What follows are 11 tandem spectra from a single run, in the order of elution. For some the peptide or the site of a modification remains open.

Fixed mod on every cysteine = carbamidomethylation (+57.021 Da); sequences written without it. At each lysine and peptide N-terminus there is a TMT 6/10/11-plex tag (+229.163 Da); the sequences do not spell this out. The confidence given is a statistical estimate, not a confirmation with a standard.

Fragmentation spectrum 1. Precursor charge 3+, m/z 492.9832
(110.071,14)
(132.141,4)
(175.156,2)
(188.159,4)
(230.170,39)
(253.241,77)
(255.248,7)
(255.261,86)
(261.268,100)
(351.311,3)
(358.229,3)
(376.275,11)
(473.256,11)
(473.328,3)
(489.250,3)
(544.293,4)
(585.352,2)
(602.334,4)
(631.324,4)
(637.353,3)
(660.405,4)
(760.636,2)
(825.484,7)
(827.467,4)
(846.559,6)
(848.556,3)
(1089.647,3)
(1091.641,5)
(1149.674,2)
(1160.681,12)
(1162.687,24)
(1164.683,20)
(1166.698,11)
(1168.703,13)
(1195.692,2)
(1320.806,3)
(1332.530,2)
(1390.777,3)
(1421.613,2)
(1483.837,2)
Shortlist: {"GADASLKK": "85%"}
Molecular formula: C57[13C]12H120N13[15N]3O18
Share of listed intensity explained: 14%
Source protein: Uncharacterized protein (MGAL_10B085154, A0A8B6C705)
Location: 38-45
Measured neutral mass: 1475.928 Da
Order not shown by the fragments: G1-A2, L6-K7
Peak labels:
- 230.17: whole tag
- 376.28: y1
- 473.26: b3
- 631.32: b5
- 544.29: b4
- 358.23: b2

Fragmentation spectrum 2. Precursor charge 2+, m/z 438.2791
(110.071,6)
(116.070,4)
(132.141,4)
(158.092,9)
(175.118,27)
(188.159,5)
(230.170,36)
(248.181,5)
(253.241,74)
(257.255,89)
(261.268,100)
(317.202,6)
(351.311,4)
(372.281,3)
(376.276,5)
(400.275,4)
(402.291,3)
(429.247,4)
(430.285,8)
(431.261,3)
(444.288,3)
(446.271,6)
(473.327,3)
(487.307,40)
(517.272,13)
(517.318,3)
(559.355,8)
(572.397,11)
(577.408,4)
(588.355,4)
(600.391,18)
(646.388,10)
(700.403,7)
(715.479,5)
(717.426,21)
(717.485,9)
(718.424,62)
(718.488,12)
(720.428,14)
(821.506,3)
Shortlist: unidentified
Measured neutral mass: 874.544 Da

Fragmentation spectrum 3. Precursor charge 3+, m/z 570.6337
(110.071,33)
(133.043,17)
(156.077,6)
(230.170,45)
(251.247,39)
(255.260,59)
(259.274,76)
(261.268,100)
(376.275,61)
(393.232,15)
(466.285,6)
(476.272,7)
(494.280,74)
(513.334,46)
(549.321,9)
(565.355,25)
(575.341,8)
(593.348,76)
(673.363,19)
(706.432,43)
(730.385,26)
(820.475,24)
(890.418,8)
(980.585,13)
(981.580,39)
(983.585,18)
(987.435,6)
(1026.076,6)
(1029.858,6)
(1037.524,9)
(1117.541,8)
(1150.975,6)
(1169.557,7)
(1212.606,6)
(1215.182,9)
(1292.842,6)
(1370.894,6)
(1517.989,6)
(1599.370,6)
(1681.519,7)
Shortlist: {"M(ox)FEDRLCHK": "45%"}
Measured neutral mass: 1708.879 Da
Peak labels:
- 376.28: y1
- 513.33: y2
- 230.17: whole tag
- 110.07: imm(H)
- 673.36: y3
- 133.04: imm(C(cam))
- 1037.52: b6

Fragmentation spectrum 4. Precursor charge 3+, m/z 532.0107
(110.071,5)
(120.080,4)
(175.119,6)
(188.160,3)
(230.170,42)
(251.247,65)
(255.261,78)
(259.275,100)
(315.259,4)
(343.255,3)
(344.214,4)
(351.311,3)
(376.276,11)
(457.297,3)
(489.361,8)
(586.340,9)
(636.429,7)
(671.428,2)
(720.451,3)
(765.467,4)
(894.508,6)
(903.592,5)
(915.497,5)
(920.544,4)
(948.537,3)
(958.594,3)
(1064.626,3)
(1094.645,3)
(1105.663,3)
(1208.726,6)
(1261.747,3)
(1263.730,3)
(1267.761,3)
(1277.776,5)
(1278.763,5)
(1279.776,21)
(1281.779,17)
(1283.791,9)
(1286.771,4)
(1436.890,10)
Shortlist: {"LKEEFLK": "90%"}
Molecular formula: C67[13C]12H131N12[15N]3O18
Share of listed intensity explained: 20%
Measured neutral mass: 1593.010 Da
Order not shown by the fragments: none
Peak labels:
- 230.17: whole tag
- 376.28: y1
- 489.36: y2
- 636.43: y3
- 894.51: y5
- 765.47: y4
- 120.08: imm(F)
- 315.26: a1
- 1105.66: b5
- 343.26: b1
- 958.59: b4

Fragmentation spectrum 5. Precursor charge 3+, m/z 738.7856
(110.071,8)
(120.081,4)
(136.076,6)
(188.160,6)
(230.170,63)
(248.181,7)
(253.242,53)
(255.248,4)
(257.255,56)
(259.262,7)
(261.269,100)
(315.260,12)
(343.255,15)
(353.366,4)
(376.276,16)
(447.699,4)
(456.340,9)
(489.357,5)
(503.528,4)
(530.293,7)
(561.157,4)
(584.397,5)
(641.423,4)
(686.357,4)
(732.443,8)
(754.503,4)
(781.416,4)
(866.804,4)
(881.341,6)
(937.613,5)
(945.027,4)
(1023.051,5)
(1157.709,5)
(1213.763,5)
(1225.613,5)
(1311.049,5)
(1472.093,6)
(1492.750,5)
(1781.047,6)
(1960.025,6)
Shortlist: {"IIQGLNQEKNELK": "98%"}
Molecular formula: C90[13C]12H175N22[15N]3O28
Share of listed intensity explained: 28%
Source protein: Uncharacterized protein (MGAL_10B010714, A0A8B6CA98)
Location: 184-196
Measured neutral mass: 2213.335 Da
Order not shown by the fragments: N6-K9, N10-E11
Peak labels:
- 230.17: whole tag
- 376.28: y1
- 343.26: b1
- 315.26: a1
- 456.34: b2
- 732.44: y4
- 584.40: b3
- 489.36: y2
- 641.42: b4
- 754.50: b5

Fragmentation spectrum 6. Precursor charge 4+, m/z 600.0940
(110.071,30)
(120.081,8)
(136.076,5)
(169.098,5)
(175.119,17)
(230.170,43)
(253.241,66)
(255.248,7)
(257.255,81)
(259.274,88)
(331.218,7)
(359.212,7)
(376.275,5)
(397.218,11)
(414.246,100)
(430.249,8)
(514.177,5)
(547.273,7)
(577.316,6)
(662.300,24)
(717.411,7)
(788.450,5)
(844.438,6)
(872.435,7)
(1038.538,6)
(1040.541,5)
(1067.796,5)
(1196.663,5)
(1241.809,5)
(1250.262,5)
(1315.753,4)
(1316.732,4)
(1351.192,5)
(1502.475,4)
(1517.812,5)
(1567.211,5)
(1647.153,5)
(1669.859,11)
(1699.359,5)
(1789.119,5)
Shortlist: {"EAFFKDAPKFDPAAR": "98%"}
Molecular formula: C104[13C]12H176N23[15N]3O28
Share of listed intensity explained: 34%
Source protein: Septin 7 (MGAL_10B012631, A0A8B6EAT0)
Location: 116-130
Measured neutral mass: 2396.347 Da
Order not shown by the fragments: F4-D6, A7-D11, P12-A14
Peak labels:
- 414.25: y4
- 230.17: whole tag
- 175.12: y1
- 397.22: y4-NH3
- 430.25: b2
- 120.08: imm(F)
- 717.41: internal-PKFD
- 331.22: a1
- 359.21: b1
- 577.32: b3
- 1196.66: b6

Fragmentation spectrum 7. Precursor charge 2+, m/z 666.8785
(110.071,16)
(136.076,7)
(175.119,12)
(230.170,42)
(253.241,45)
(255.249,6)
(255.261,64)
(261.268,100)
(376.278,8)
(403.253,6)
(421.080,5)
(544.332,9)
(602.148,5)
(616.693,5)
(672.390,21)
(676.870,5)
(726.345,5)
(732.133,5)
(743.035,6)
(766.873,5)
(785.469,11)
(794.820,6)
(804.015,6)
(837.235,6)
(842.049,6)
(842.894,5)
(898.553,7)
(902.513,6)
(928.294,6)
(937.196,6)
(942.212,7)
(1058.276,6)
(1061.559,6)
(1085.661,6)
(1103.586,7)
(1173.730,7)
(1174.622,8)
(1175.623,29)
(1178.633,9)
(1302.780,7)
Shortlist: {"NSLQILMER": "90%"}
Molecular formula: C54[13C]4H102N15[15N]O17S
Share of listed intensity explained: 21%
Source protein: Uncharacterized protein (MGAL_10B086313, A0A8B6H7L9)
Location: 580-588
Measured neutral mass: 1331.742 Da
Order not shown by the fragments: N1-S2, M7-E8
Peak labels:
- 230.17: whole tag
- 672.39: b4
- 175.12: y1
- 785.47: b5
- 544.33: b3
- 898.55: b6
- 902.51: y7
- 403.25: a2

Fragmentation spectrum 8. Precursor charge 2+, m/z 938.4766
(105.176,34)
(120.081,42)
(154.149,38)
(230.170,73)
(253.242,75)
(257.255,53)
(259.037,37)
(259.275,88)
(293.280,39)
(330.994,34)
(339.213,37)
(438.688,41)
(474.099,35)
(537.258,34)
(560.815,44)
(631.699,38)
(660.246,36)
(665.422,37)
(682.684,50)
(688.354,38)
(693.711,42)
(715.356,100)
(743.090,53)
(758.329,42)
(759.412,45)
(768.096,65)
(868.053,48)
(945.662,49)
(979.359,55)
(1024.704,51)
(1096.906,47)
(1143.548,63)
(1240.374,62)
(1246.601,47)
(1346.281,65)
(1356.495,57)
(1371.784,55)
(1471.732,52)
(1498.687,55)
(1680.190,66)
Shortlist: unidentified
Measured neutral mass: 1874.939 Da

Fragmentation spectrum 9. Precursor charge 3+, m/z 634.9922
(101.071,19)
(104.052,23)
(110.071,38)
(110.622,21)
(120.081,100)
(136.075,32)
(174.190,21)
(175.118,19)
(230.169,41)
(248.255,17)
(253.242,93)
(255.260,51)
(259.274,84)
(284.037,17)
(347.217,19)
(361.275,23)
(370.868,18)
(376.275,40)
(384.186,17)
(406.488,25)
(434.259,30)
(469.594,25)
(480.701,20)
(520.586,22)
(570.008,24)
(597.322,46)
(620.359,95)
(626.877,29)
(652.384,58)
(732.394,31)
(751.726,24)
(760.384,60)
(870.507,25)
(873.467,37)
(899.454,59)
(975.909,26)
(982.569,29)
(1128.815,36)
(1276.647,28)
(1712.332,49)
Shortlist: {"GFYYLMQELPQER": "85%"}
Molecular formula: C85[13C]4H132N19[15N]O24S
Share of listed intensity explained: 34%
Source protein: Long-chain-acyl-CoA dehydrogenase (MGAL_10B011038, A0A8B6FHR5)
Location: 346-358
Measured neutral mass: 1901.955 Da
Order not shown by the fragments: G1-F2, Q7-E12
Peak labels:
- 120.08: imm(F)
- 760.38: b4
- 899.45: y7
- 597.32: b3
- 230.17: whole tag
- 873.47: b5
- 136.08: imm(Y)
- 732.39: a4
- 434.26: b2
- 104.05: imm(M)
- 175.12: y1
- 101.07: imm(Q)

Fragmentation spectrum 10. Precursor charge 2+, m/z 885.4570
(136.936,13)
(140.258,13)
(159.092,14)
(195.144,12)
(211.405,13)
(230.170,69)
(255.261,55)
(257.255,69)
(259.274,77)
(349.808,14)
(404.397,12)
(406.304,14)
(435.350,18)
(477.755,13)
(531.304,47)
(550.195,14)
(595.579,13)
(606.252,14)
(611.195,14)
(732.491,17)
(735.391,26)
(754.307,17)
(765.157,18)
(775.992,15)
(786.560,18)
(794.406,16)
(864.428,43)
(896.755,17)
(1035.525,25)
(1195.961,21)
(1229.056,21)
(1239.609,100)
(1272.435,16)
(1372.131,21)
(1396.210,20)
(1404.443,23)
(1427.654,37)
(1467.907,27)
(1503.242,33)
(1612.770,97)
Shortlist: {"INYDEFLDIWGR": "65%"}
Measured neutral mass: 1768.899 Da
Peak labels:
- 1239.61: b8
- 230.17: whole tag
- 531.30: y4
- 864.43: b5
- 1427.65: y11
- 735.39: b4
- 1035.53: y8
- 159.09: imm(W)

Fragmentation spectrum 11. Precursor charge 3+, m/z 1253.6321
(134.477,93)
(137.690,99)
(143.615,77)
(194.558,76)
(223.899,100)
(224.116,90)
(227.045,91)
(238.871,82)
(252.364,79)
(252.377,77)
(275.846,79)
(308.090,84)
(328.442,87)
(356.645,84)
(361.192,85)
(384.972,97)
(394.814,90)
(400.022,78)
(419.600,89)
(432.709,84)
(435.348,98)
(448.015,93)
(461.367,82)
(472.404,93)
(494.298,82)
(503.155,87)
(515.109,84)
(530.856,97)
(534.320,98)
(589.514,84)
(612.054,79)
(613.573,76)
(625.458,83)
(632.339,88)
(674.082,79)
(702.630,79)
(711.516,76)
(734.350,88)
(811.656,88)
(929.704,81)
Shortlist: not identified
Measured neutral mass: 3757.874 Da

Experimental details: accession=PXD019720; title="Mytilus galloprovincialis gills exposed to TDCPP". Sample from Mytilus galloprovincialis. Sample conditions: run type: fraction series; material: gills; mixed conditions: control, solvent control (acetone) and TDCPP 10 µg/L at 7 and 28 days; extract: high pH reversed-phase peptide fraction; fraction: fraction 6. Cleavage enzyme: trypsin. Note that the instrument was LTQ Orbitrap Elite.